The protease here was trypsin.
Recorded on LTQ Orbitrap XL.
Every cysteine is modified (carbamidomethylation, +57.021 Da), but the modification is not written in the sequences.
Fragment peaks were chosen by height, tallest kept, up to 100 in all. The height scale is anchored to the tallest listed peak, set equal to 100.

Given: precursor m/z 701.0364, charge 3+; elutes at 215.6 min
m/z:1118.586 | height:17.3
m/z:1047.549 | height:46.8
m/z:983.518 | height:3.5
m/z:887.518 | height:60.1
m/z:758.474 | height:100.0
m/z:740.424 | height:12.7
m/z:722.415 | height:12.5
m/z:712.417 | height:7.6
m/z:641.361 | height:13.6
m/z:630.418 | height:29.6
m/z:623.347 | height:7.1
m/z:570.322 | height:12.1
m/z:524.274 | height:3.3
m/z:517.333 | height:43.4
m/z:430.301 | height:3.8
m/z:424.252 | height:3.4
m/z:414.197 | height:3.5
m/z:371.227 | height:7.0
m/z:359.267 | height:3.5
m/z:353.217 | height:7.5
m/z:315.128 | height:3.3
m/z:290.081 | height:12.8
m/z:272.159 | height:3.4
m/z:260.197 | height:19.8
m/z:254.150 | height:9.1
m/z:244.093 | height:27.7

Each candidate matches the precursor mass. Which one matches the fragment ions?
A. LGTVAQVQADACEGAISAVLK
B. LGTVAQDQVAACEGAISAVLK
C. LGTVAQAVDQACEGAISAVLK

C, LGTVAQAVDQACEGAISAVLK. b and y ion matches: 14 for A, 14 for B and 16 for C.

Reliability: 99%
Peak identities:
y2: 260.197
y3: 359.267
y4: 430.301
y5: 517.333
y6: 630.418
y8: 758.474
y9: 887.518
y10: 1047.549
y10(2+): 524.274
y11: 1118.586
b3: 272.159
b4: 371.227
b6: 570.322
b7: 641.361
b8: 740.424
b10: 983.518
b3-H2O: 254.150
b4-H2O: 353.217
b5-H2O: 424.252
b7-H2O: 623.347
b8-H2O: 722.415
internal DQ: 244.093
internal CE: 290.081
internal DQA: 315.128
internal QAVD: 414.197